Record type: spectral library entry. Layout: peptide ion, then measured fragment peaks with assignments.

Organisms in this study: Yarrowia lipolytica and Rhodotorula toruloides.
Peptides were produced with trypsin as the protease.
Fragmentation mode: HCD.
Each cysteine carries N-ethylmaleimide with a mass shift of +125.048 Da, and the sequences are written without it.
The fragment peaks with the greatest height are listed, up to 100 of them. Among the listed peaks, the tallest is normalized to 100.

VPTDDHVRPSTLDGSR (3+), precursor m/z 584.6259
1. 169.132 / 3% <a2>
2. 171.112 / 1% <internal PT-CO>
3. 175.118 / 1% <y1>
4. 197.127 / 2% <b2>
5. 199.107 / 1% <internal PT>
6. 319.171 / 7% <y3>
7. 411.197 / 1%
8. 429.161 / 2% <internal PTDD>
9. 485.571 / 1% <y13^3>
10. 494.761 / 2% <y9^2>
11. 513.249 / 5%
12. 519.253 / 5% <y14^3>
13. 522.581 / 2%
14. 544.295 / 2% <y10^2>
15. 545.600 / 6%
16. 551.604 / 100% <y15^3>
17. 578.623 / 6% <p-H2O^3>
18. 612.825 / 12% <y11^2>
19. 667.821 / 2%
20. 670.339 / 7% <y12^2>
21. 717.354 / 2% <b13^2>
22. 727.852 / 12% <y13^2>
23. 769.371 / 3% <y14-H2O^2>
24. 778.376 / 38% <y14^2>
25. 783.368 / 5%
26. 817.894 / 2% <y15-H2O^2>
27. 826.902 / 29% <y15^2>
28. 832.416 / 3% <y8>
29. 1237.577 / 2%
30. 1334.627 / 1%
Conf.: 99%

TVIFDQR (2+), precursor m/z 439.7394
1. 110.070 / 9%
2. 120.080 / 3% <imm. F>
3. 128.106 / 4%
4. 129.101 / 7%
5. 130.085 / 2%
6. 147.112 / 3%
7. 155.117 / 2%
8. 158.091 / 1% <y1-NH3>
9. 171.112 / 3%
10. 173.127 / 100% <a2>
11. 173.144 / 1%
12. 175.118 / 6% <y1>
13. 178.313 / 3%
14. 178.331 / 2%
15. 185.164 / 2%
16. 195.087 / 3%
17. 197.127 / 5%
18. 199.105 / 1%
19. 201.122 / 30% <b2>
20. 215.138 / 2%
21. 226.118 / 6%
22. 233.164 / 3% <internal IF-CO>
23. 244.128 / 2%
24. 255.144 / 2%
25. 261.160 / 1% <internal IF>
26. 262.139 / 4%
27. 283.139 / 2% <y4^2>
28. 285.167 / 2% <y2-H2O>
29. 286.150 / 3% <y2-NH3>
30. 303.177 / 56% <y2>
31. 306.120 / 2%
32. 306.157 / 2%
33. 314.206 / 3% <b3>
34. 324.140 / 3%
35. 339.682 / 2% <y5^2>
36. 346.713 / 3%
37. 375.223 / 2%
38. 376.183 / 1% <internal IFD>
39. 401.177 / 2% <y3-NH3>
40. 418.203 / 8% <y3>
41. 430.242 / 2%
42. 430.743 / 3%
43. 431.238 / 4%
44. 446.260 / 2%
45. 484.325 / 1%
46. 522.721 / 1%
47. 548.248 / 1% <y4-NH3>
48. 555.361 / 5%
49. 565.272 / 37% <y4>
50. 678.356 / 92% <y5>
51. 692.419 / 1%
52. 699.258 / 1%
53. 764.405 / 4%
54. 777.433 / 2%
55. 825.587 / 1%
Conf.: 99%